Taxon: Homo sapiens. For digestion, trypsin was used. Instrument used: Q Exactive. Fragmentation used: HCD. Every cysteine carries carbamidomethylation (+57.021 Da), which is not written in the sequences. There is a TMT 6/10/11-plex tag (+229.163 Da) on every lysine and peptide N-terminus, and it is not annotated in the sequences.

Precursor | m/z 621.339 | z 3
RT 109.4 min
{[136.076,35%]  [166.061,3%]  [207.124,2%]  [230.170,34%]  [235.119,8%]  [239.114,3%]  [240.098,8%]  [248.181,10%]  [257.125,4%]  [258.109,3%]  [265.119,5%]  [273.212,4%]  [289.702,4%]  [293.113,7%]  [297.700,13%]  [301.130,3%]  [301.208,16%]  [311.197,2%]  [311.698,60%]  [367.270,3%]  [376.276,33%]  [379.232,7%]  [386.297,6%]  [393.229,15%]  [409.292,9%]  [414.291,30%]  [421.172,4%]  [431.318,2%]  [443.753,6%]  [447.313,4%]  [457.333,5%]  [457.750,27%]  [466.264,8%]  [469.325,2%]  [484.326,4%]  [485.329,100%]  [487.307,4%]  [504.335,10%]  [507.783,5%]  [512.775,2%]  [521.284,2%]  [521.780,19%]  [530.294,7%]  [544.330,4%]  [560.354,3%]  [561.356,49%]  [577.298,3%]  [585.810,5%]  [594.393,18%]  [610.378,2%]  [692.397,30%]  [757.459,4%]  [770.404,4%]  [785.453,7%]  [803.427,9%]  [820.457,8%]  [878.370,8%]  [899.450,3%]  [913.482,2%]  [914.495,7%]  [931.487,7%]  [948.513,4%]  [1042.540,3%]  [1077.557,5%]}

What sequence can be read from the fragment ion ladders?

The precursor m/z of 621.339 at charge 3+ translates to a neutral mass of 1860.995 Da.

y series, read from the C-terminus, starting from water plus a proton (19.018):
y1 376.276: +357.258 = K(+229.16)
y2 504.335: +128.059 = Q
y3 561.356: +57.021 = G
y4 692.397: +131.041 = M
y5 820.457: +128.060 = Q
y6 948.513: +128.056 = Q
y7 1077.557: +129.044 = E
The whole peptide (MH+) lies 784.45 above the last y ion, matching an unread stretch

Start at 1.007 (a proton) and follow the b series from the N-terminus:
b1 301.208: +300.201 = A with the terminal +229.16
b2 414.291: +113.083 = L/I
b3 485.329: +71.038 = A
b5 785.453: +300.124 = a gap that could be H + Y, or N + W
b6 914.495: +129.042 = E

What the steps support is ALA<300.124>EQQMGQK; they leave the rest open. Each L may be isoleucine.

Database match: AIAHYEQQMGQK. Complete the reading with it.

300.124 = HY (calculated 300.122)
Its calculated mass is 1860.992 Da, and the precursor gives 1860.995.

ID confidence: very high, 99%
Labelled peaks:
- y1, 376.276
- y2, 504.335
- y3, 561.356
- y4, 692.397
- y5, 820.457
- y6, 948.513
- y7, 1077.557
- b1, 301.208
- b2, 414.291
- b3, 485.329
- b4^2, 311.698
- b5, 785.453
- b5^2, 393.229
- b6, 914.495
- b6^2, 457.750
- b7^2, 521.780
- b8^2, 585.810
- y2-NH3, 487.307
- y3-NH3, 544.330
- y5-NH3, 803.427
- y6-NH3, 931.487
- b7-H2O^2, 512.775
- b8-NH3^2, 577.298
- a1, 273.212
- a2, 386.297
- a3, 457.333
- a5, 757.459
- internal EQ-H2O, 240.098
- internal QQ, 257.125
- internal EQ, 258.109
- internal YE-CO, 265.119
- internal YE, 293.113
- internal HY, 301.130
- internal YEQ, 421.172
- Imm-Y, 136.076
- cleaved tag, 230.170